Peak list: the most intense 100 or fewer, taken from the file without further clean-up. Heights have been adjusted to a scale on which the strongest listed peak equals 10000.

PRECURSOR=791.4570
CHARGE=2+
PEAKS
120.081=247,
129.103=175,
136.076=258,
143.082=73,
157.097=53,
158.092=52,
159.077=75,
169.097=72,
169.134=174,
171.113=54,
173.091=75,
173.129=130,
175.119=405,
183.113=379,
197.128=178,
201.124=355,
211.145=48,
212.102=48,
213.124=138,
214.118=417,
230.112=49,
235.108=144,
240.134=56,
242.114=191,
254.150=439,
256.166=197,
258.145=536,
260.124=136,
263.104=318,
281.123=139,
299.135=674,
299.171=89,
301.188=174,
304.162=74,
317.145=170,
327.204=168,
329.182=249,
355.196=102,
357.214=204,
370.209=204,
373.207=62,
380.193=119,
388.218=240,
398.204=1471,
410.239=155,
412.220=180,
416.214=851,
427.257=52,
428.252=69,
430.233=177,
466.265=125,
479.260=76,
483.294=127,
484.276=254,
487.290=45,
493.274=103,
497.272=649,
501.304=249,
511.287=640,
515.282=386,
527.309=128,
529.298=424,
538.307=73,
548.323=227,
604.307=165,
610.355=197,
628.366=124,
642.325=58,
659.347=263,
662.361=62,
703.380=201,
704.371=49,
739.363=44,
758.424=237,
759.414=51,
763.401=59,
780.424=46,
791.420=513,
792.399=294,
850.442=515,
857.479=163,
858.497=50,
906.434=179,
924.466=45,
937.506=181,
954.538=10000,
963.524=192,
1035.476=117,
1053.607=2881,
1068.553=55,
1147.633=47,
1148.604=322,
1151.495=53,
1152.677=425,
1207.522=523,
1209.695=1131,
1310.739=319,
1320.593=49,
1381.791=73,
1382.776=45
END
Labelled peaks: 175.119 y1+, 304.162 y2+, 659.347 y5+, 758.424 y6+, 857.479 y7+, 954.538 y8+, 1053.607 y9+, 527.309 y9++, 1152.677 y10+, 1209.695 y11+, 1310.739 y12+, 1381.791 y13+, 201.124 b2+, 373.207 b4+, 430.233 b5+, 529.298 b6+, 628.366 b7+, 158.092 y1-NH3+, 642.325 y5-NH3+, 937.506 y8-NH3+, 183.113 b2-H2O+, 254.150 b3-H2O+, 355.196 b4-H2O+, 412.220 b5-H2O+, 511.287 b6-H2O+, 610.355 b7-H2O+, 173.129 a2+, 501.304 a6+, 129.103 int. GV-CO, 157.097 int. GV, 159.077 int. SA, 169.134 int. VP-CO, 173.091 int. AT, 197.128 int. VP, 212.102 int. ATG-H2O, 214.118 int. VN, 230.112 int. ATG, 240.134 int. TGV-H2O, 242.114 int. SAT-H2O, 256.166 int. GVV, 258.145 int. TGV, 260.124 int. SAT, 317.145 int. SATG, 329.182 int. ATGV, 357.214 int. TGVV, 410.239 int. PVVN
Possible peptides:
1) ISATGVVPVVNQIER, 90%
PTMs: none | Formula: C69H120N20O22 | Calculated mass: 1580.8886 Da | Mass error: +6.8 ppm | Cleavages seen: 11 of 14 | Observed mass: 1580.899 Da

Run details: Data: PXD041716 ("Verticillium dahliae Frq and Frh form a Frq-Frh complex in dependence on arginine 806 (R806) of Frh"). organism=Verticillium dahliae JR2. Mycelia grown 2 days in simulated xylem medium in light; GFP-trap pull-down; chloroform-methanol extraction; trypsin digestion with RapiGest; StageTip cleanup; LC-MS/MS on Q Exactive HF (HCD); MaxQuant/Perseus label-free analysis. Sample details: strain: JR2; material: mycelium; medium: simulated xylem medium; time: 2 days; extract: GFP pull-down eluate. Peptides were generated by digestion with trypsin. Instrument: Q Exactive HF. These are deconvoluted peaks, so an ion of higher charge, the precursor included, can appear at its 1+ m/z.